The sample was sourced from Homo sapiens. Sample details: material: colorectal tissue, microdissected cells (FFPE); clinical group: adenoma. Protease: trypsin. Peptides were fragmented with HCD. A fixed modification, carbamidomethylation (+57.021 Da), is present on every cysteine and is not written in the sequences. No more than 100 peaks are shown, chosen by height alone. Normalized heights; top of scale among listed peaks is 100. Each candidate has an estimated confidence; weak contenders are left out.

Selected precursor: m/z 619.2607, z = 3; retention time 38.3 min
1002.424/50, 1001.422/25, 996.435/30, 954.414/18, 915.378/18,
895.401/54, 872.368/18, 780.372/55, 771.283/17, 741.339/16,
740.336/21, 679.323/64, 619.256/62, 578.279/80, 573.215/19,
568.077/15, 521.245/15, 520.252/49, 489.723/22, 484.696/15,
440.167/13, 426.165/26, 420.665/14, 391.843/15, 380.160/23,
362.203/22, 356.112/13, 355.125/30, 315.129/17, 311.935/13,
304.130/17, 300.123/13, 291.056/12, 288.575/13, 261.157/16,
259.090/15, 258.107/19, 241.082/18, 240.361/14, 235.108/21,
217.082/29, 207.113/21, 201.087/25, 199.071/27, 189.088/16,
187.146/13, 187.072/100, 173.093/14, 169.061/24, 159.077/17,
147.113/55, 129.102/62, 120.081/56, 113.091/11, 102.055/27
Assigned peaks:
102.055 a_1
129.102 y_1-H2O
147.113 y_1
159.077 a_2
169.061 b_2-H2O
173.093 y_3-NH3++
187.072 b_2
189.088 internal TS
199.071 internal ES-H2O
201.087 internal EA
217.082 internal ES
241.082 internal EE-H2O
258.107 internal GEA
259.090 internal EE
261.157 y_2
315.129 internal GGEA
355.125 b_4-H2O
362.203 y_3
426.165 b_5-H2O
489.723 y_9-H2O++
573.215 b_6
578.279 y_5
619.256 prec+++
679.323 y_6
771.283 b_8-H2O
780.372 y_7
895.401 y_8
Top hit: EGGEAEESATDTTSETNK (99%)
PTMs: none
Molecular formula: C71H114N20O38
Calculated monoisotopic mass: 1854.7603 Da
Mass error: -0.0 ppm
Protein match: Phosphoprotein associated with glycosphingolipid-enriched microdomains 1 (PAG1, Q9NWQ8)
Protein's organism: Homo sapiens
Residues the ladder does not order: E1-G2, G3-E6, E7-T10, S14-E15